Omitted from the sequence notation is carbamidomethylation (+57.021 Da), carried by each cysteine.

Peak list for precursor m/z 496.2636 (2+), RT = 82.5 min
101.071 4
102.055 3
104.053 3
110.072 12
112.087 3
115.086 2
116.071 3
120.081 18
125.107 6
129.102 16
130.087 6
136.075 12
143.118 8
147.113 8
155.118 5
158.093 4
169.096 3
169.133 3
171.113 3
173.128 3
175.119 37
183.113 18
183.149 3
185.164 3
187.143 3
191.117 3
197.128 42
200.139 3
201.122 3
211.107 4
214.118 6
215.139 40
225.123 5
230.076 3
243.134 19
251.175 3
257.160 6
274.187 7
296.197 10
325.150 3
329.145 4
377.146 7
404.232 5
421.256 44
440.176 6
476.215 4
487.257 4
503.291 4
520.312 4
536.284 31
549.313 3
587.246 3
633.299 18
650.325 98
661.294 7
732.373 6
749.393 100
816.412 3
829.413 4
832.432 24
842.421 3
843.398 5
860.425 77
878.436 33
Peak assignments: 749.39 y6, 650.33 y5, 860.43 y7-H2O, 421.26 y3, 215.14 a2, 175.12 y1, 878.44 y7, 536.28 y4, 243.13 b2, 120.08 immonium F, 633.30 y5-NH3, 274.19 y2, 377.15 int(NDF), 732.37 y6-NH3, 257.16 y2-NH3, 214.12 int(VN), 225.12 b2-H2O, 404.23 y3-NH3, 476.22 int(VNDF), 158.09 y1-NH3, 487.26 parent-H2O++, 329.15 int(VND), 230.08 int(ND), 112.09 immonium R-NH3
Hits: {"LT[+27.9949]VNDFVR": "leaning, 65%", "[+27.9949]-LTVNDFVR": "doubtful, 20%"}
Localization is not certain.

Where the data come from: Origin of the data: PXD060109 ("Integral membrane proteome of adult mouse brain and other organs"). Source organism: Mus musculus. Recorded for this sample: genotype: wild type; material: heart; extract: integral membrane fraction (carbonate-extracted); time: adult. Proteolytic enzyme: trypsin.